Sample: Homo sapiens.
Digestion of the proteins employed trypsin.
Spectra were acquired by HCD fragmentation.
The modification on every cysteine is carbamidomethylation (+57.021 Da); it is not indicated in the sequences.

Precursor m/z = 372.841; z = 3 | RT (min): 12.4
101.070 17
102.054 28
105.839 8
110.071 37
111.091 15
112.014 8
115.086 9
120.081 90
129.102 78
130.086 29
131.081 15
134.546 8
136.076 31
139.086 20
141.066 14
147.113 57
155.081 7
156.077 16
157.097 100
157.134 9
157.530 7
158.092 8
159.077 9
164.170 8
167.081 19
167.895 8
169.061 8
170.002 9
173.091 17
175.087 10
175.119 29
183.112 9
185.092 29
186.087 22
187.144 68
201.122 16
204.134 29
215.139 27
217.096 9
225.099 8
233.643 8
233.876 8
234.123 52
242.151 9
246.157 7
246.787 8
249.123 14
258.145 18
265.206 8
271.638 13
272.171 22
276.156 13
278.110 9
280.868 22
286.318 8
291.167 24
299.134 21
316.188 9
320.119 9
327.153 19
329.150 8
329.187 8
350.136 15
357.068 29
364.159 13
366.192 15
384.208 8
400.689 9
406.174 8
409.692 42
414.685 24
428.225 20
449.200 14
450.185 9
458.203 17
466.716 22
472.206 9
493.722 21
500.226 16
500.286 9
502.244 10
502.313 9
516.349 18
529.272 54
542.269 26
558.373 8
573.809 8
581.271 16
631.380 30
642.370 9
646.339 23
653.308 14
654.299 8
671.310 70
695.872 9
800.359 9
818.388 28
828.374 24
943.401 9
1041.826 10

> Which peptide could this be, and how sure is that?
[+42.0106]-AANFENHSGK
Assignment confidence: very strong, 99%

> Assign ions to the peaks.
157.097 a2 | 120.081 imm F | 129.102 y1-H2O | 671.310 y6 | 147.113 y1 | 409.692 y7++ | 110.071 imm H | 130.086 y1-NH3 | 185.092 b2 | 204.134 y2 | 102.054 imm E | 542.269 y5 | 291.167 y3 | 466.716 y8++ | 299.134 b3 | 493.722 y9-NH3++ | 428.225 y4 | 167.081 b2-H2O | 327.153 y6-H2O++ | 458.203 y8-NH3++ | 271.638 y5++ | 400.689 y7-H2O++

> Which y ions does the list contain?
y1, y2, y3, y4, y5, y6, y7 and y8.

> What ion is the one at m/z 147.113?
The peak at m/z 147.113 is the ion y1, which here means the last residue (K), charge 1+.

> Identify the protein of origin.
Vinculin (VCL, P18206), residues 630 to 639.